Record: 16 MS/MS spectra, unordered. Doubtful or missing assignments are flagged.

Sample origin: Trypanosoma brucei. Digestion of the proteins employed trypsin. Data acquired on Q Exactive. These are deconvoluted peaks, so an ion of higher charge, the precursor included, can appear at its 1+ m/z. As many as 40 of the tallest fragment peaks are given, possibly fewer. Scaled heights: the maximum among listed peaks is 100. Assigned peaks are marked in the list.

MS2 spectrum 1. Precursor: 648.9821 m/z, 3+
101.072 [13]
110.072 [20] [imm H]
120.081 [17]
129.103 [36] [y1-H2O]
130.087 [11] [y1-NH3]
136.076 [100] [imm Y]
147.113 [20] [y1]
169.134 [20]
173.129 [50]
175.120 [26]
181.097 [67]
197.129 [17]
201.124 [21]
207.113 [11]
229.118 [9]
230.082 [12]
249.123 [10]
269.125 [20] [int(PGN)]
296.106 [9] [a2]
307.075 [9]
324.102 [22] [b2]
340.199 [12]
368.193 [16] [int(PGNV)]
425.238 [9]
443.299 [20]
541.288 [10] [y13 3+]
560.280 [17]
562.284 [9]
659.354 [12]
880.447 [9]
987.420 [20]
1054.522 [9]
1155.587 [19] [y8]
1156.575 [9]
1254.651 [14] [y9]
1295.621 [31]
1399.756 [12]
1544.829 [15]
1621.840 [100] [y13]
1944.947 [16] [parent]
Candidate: YC[+57.0215]PGNVVTSSHK[+226.0776]IEK, probability 40%

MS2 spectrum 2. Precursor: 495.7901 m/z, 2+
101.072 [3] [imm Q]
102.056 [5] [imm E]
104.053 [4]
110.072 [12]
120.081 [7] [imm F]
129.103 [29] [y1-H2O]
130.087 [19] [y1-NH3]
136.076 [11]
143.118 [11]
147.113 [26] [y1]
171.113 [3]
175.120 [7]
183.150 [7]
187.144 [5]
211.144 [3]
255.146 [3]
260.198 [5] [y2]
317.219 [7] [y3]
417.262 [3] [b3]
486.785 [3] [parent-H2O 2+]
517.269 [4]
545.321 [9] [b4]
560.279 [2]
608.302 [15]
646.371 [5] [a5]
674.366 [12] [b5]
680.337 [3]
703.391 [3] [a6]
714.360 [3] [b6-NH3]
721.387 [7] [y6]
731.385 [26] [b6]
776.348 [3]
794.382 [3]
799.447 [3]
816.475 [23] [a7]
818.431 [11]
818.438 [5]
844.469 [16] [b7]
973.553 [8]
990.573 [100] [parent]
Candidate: RLFQEGLK, probability 99%

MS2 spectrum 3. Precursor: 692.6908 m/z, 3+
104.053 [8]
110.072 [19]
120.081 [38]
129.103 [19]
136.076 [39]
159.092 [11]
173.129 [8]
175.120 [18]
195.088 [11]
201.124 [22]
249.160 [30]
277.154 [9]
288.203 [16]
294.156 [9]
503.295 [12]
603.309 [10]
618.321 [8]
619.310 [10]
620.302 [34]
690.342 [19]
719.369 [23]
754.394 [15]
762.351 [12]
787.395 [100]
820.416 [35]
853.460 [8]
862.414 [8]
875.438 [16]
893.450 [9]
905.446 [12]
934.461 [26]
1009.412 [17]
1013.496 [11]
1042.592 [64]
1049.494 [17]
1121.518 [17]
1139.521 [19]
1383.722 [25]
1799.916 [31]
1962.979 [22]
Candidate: unknown

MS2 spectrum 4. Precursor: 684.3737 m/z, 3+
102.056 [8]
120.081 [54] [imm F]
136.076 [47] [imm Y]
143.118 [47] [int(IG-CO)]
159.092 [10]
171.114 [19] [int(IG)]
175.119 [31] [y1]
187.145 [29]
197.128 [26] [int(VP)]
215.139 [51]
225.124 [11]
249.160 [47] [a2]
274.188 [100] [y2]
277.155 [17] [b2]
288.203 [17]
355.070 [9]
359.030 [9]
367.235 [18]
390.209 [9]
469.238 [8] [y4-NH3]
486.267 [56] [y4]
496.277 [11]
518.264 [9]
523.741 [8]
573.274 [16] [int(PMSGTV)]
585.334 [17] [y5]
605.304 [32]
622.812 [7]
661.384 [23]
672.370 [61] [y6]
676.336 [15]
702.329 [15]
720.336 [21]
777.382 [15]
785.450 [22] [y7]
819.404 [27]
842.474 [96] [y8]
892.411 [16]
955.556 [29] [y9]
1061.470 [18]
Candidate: YLPMSGTVFVIGLSVPDVR with an M+1 precursor, probability 99%

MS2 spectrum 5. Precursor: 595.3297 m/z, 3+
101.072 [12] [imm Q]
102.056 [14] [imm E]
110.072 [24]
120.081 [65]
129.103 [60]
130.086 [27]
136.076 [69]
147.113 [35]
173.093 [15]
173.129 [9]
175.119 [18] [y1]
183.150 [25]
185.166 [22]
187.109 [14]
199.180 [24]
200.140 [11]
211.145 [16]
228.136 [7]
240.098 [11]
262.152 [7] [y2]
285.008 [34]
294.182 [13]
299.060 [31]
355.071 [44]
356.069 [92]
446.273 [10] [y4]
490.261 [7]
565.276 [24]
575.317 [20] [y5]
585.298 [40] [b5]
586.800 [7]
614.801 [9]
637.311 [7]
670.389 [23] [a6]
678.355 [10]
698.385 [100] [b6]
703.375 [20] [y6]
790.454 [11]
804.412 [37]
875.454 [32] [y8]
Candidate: RVEEALPLATQEALSR with an M+1 precursor, probability 99%

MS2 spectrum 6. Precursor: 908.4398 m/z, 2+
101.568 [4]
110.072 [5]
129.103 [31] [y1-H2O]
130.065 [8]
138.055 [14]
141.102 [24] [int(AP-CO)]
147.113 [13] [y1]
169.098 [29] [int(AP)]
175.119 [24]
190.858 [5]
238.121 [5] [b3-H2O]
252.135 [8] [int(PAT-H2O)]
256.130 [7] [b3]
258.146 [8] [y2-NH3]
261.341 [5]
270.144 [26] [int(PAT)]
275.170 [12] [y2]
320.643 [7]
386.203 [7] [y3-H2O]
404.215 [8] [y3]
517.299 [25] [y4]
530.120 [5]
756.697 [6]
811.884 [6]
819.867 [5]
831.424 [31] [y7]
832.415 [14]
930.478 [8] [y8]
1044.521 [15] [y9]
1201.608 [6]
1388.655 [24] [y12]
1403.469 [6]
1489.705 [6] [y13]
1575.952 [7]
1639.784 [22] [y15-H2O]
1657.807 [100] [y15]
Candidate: SAPATSEQNVNEALEQK, probability 99%

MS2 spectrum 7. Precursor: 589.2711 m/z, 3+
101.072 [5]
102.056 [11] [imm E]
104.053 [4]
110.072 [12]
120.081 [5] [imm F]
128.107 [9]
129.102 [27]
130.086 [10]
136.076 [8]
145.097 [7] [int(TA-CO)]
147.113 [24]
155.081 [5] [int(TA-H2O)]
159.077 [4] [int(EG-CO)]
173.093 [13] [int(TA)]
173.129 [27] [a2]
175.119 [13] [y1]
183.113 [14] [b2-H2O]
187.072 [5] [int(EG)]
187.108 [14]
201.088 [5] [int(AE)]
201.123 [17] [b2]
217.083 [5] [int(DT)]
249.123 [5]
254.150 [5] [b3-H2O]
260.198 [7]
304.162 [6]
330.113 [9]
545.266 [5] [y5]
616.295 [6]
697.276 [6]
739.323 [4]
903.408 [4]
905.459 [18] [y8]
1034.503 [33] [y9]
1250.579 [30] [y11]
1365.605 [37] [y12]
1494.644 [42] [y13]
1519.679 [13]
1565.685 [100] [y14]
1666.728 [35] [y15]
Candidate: VTAEDTDEGFRPTS[+27.9949]GR, probability 50% / VTAEDTDEGFRPT[+27.9949]SGR, probability 35%

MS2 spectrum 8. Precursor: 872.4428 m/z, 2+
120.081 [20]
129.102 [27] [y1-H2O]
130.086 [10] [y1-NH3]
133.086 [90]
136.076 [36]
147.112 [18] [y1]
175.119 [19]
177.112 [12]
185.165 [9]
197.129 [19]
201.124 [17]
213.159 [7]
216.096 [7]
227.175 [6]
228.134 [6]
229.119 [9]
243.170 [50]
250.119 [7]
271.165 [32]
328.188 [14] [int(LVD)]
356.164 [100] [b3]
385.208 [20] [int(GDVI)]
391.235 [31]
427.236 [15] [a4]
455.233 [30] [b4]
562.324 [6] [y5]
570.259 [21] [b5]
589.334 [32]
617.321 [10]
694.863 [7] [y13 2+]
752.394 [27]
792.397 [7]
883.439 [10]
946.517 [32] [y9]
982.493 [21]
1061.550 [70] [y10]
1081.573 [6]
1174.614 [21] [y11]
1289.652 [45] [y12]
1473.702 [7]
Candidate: C[+39.9949]VLVDIDGDVIEASKK, probability 40%

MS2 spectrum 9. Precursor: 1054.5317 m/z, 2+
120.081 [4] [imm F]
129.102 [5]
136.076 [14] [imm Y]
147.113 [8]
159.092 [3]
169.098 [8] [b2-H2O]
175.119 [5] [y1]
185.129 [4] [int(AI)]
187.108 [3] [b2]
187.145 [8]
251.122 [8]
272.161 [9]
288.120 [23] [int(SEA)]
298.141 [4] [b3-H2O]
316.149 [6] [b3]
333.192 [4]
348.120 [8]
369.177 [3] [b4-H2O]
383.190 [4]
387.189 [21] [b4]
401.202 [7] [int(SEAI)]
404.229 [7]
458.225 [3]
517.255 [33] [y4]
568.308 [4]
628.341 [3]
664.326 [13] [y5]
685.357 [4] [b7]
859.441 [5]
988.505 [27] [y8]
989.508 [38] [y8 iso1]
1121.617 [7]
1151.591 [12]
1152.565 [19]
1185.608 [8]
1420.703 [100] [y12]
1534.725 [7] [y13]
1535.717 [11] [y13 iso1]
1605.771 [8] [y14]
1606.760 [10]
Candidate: VSEAIANPTAYPNLFPNMR with an M+3 precursor, probability 99%

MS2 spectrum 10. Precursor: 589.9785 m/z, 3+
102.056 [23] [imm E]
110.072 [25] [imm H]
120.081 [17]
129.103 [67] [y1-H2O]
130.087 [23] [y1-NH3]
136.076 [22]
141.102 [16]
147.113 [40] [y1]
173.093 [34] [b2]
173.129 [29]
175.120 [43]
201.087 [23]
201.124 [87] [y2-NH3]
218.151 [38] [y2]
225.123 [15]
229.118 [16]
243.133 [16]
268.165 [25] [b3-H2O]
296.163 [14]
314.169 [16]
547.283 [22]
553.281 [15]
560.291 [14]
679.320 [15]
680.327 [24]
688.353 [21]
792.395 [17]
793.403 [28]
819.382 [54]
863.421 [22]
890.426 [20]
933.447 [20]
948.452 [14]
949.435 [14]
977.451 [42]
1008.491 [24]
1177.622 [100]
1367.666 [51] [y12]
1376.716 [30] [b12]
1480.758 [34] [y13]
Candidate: ATLLHREEQLNAGDAK with an M+2 precursor, probability 90%

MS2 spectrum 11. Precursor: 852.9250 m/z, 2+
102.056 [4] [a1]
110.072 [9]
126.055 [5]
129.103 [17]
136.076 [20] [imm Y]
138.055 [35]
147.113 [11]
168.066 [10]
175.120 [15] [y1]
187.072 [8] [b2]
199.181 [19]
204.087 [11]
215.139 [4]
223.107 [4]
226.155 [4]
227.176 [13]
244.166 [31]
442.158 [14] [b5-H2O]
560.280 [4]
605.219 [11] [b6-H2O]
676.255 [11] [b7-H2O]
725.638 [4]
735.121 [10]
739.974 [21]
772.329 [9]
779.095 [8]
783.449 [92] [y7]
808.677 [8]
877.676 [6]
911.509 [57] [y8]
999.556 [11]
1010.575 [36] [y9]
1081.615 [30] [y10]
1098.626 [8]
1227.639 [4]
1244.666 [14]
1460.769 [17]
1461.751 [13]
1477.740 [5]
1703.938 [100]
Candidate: EGSGEYAVQPVNVQAR with an M+1 precursor, probability 90%

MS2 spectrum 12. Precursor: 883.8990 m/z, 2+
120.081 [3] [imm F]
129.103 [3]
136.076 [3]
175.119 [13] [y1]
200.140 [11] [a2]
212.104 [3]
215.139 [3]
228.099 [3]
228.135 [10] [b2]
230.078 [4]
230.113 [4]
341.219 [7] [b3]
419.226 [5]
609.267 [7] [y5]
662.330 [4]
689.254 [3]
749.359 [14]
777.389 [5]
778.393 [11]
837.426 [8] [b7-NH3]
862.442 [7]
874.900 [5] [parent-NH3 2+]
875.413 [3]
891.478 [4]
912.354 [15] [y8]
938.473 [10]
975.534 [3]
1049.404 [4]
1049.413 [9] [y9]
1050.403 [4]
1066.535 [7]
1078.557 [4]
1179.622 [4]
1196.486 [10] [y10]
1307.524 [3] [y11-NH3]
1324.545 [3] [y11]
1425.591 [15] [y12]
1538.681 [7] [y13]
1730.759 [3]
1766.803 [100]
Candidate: NLLTQFHGMDMTSDR with an M+1 precursor, probability 90%

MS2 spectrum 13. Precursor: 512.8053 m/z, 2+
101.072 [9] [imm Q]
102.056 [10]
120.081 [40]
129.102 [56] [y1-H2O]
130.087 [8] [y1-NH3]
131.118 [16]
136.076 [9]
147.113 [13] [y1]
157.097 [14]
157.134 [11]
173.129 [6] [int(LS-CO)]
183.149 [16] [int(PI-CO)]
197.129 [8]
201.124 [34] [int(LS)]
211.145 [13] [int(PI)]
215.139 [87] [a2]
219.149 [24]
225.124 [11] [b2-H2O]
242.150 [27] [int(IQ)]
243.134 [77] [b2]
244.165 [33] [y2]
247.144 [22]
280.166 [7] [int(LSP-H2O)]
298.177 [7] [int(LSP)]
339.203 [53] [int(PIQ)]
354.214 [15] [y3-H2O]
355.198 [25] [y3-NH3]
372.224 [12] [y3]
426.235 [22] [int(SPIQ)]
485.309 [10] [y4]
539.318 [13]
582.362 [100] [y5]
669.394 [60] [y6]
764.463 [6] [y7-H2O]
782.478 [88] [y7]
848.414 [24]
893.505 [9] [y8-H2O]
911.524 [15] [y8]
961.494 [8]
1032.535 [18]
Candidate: LQ[+0.9840]LSPIQPK, probability 99%

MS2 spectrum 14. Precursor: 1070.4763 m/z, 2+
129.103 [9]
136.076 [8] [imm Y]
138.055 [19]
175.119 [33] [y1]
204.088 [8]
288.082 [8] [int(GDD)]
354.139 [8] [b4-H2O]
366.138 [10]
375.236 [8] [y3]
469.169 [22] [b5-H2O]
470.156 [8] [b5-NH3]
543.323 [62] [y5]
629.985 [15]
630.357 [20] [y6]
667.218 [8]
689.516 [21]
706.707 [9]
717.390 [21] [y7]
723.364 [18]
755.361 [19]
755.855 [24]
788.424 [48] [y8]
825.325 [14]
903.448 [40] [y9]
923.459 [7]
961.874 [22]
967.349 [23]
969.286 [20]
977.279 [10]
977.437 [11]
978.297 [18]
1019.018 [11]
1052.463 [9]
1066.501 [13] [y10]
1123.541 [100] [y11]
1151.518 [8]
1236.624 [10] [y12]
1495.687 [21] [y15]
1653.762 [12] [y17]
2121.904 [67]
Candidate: QAGDDGTGSS[+27.9949]LGYDASSPASLR, probability 45% / QAGDDGTGS[+27.9949]SLGYDASSPASLR, probability 45%

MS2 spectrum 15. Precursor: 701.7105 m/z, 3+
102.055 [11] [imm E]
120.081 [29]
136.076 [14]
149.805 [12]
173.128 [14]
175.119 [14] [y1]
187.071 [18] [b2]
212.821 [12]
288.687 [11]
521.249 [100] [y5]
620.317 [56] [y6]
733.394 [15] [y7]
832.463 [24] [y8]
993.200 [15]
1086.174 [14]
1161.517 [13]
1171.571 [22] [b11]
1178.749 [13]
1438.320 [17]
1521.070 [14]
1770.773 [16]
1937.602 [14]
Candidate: DAAVDLKEISEVVLVGGMTR with an M+1 precursor, probability 90%

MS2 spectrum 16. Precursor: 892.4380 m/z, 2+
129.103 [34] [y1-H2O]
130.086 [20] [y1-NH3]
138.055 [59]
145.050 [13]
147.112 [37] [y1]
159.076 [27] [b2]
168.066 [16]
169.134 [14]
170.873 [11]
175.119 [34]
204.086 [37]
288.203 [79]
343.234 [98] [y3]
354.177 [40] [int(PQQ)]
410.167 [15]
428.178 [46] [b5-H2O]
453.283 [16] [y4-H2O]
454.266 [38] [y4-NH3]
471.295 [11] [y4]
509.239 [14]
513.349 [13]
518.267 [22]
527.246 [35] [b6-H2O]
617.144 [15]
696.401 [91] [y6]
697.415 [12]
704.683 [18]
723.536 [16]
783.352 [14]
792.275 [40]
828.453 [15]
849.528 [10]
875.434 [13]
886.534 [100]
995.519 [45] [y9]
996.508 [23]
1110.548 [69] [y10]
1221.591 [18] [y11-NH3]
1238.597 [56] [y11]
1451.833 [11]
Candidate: SAEGTVQDGQNPQQPVK with an M+1 precursor, probability 99%